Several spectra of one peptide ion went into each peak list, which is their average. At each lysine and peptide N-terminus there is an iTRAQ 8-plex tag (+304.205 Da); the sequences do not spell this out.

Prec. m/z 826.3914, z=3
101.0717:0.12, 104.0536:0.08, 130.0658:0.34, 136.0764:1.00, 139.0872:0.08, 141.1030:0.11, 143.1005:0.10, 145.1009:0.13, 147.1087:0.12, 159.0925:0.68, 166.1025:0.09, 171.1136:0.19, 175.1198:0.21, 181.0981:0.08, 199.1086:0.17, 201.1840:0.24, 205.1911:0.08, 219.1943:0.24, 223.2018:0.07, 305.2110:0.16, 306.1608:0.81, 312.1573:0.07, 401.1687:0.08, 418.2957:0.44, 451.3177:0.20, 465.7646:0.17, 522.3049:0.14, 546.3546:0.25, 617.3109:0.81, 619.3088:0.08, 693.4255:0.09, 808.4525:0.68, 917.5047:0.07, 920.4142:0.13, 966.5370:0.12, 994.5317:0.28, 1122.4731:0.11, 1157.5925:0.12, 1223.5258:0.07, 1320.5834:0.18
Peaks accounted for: imm(Q) at 101.07 | imm(M) at 104.05 | imm(Y) at 136.08 | imm(W) at 159.09 | internal PT-CO at 171.11 | y1 at 175.12 | internal PT-H2O at 181.10 | internal PT at 199.11 | tag ion at 305.21 | y2 at 306.16 | internal DPV at 312.16 | internal PTSD at 401.17 | b1 at 418.30 | b2 at 546.35 | y5 at 617.31 | b3 at 693.43 | b4 at 808.45 | y8 at 920.41 | a5 at 966.54 | b5 at 994.53 | y10 at 1122.47 | b6 at 1157.59 | y11 at 1223.53 | y12 at 1320.58
Proposed peptides: {"IQFDWYPTSDSTDPVDMR": "high"}
Intensity explained: 76%
Backbone bonds with an ion: 12 of 17
Species: Escherichia coli

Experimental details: Species: Escherichia coli. Spectra were acquired by HCD fragmentation.